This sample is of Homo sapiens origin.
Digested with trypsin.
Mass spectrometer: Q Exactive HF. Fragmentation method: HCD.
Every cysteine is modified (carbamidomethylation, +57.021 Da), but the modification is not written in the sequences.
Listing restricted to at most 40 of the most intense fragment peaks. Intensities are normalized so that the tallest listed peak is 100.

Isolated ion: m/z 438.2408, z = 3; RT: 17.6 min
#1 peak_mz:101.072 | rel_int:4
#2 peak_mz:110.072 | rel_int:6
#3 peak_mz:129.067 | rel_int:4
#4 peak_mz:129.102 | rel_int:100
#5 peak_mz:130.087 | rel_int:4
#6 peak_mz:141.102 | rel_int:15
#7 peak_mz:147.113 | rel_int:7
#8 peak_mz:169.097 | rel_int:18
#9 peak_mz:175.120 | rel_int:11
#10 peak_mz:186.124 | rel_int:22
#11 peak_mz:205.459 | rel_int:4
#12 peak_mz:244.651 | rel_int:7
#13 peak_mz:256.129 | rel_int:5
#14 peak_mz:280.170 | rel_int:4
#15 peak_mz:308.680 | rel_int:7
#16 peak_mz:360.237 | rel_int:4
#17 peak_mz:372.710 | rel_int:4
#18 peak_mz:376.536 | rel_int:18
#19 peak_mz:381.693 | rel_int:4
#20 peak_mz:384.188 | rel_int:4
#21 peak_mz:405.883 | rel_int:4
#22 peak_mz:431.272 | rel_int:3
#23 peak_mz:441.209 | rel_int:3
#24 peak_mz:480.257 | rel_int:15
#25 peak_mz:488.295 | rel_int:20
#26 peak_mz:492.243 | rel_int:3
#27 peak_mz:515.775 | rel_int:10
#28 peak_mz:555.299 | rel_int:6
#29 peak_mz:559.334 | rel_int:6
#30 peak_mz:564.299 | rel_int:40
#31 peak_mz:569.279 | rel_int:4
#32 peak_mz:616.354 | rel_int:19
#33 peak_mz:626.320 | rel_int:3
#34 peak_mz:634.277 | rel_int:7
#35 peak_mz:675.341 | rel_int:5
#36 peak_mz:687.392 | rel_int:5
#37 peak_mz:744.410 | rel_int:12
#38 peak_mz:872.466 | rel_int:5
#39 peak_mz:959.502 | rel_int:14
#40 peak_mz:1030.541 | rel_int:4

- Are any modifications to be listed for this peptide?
  Modifications to report: none.

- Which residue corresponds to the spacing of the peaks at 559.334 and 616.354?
  A gap of 57.020 fits glycine (G), residue mass 57.021.

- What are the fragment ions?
  - 564.299: y14^2+
- 186.124: b2
- 488.295: y5
- 616.354: y7
- 169.097: b2-17
- 376.536: y14^3+
- 480.257: y12^2+
- 959.502: y12
- 744.410: y9
- 175.120: y1
- 515.775: y13^2+
- 244.651: y5^2+
- 308.680: y7^2+
- 555.299: y14-18^2+
- 559.334: y6
- 687.392: y8
- 256.129: int(PAS)
- 872.466: y11
- 1030.541: y13
- 360.237: y3
- 372.710: y9^2+
- 101.072: int(GA-28)
- 384.188: int(PASGA)
- 280.170: y6^2+
- 129.067: int(GA)
- 431.272: y4
- 441.209: int(PASGAG)

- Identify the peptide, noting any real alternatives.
  - GKPASGAGAGAGAGKR (0.99)